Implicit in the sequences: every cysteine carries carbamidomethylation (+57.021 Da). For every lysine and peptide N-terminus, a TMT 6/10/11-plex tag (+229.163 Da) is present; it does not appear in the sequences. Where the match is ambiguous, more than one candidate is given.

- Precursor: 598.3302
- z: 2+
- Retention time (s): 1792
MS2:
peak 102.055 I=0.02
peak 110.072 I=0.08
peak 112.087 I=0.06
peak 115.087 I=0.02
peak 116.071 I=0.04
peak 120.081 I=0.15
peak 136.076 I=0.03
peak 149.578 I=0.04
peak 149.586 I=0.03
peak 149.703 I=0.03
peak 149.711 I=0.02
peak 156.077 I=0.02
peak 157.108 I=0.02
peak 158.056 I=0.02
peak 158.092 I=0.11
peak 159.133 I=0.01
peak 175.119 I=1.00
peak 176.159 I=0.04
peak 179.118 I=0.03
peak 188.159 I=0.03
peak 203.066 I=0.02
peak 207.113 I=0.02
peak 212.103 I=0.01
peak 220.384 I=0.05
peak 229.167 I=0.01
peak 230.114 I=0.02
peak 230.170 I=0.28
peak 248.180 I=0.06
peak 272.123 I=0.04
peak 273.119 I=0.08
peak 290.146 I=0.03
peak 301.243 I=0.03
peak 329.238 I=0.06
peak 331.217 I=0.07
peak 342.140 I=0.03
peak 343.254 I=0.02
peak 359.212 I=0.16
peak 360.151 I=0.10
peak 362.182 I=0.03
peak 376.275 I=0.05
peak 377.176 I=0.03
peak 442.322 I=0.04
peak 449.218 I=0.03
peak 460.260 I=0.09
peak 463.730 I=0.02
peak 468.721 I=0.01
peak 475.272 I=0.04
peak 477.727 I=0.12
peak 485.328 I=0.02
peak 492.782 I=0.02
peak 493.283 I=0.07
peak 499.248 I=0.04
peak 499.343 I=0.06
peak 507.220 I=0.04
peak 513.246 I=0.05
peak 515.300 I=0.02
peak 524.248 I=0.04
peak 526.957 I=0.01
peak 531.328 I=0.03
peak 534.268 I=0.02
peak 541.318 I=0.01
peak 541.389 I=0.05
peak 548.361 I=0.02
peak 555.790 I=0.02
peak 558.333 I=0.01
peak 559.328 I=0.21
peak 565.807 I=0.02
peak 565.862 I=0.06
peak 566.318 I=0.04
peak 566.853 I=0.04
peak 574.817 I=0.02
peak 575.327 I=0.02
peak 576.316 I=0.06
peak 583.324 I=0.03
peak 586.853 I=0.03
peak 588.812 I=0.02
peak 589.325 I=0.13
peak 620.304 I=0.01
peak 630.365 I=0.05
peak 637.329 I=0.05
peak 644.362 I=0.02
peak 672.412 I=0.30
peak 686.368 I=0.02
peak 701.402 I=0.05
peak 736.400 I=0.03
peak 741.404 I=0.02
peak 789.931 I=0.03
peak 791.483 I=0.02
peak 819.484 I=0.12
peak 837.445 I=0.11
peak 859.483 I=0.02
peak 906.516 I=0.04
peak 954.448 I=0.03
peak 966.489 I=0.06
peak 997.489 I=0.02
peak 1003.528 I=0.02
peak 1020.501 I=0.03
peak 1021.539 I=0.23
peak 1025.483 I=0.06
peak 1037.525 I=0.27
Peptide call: ETVLFSDR - 99%
Formula: C50[13C]4H87N12[15N]O17 | Monoisotopic mass: 1194.6447 Da | Precursor error: +0.9 ppm | Bond coverage: 7 of 7 | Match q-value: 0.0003
What each peak is:
102.06,imm E
112.09,imm R-NH3
120.08,imm F
157.11,y1-H2O
158.09,y1-NH3
175.12,y1
203.07,int SD
230.17,tag ion
273.12,y2-NH3
290.15,y2
331.22,a1
359.21,b1
360.15,y3-NH3
377.18,y3
460.26,b2
507.22,y4-NH3
524.25,y4
531.33,a3
541.32,b3-H2O
559.33,b3
589.33,precursor-H2O++
620.30,y5-NH3
637.33,y5
672.41,b4
736.40,y6
791.48,a5
819.48,b5
837.45,y7
906.52,b6
1003.53,b7-H2O
1021.54,b7

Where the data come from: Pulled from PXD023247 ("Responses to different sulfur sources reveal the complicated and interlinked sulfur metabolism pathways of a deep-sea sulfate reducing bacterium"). Species sampled: Oceanidesulfovibrio marinus. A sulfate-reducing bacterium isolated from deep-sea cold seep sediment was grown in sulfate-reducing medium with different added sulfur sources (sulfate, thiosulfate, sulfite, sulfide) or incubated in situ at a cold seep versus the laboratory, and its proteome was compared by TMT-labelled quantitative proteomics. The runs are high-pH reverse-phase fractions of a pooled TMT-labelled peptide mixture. Sample details: run type: fraction series; strain: CS1; material: cells. The proteins had been digested by trypsin. Fragment spectra were generated by HCD and measured on Q Exactive Plus.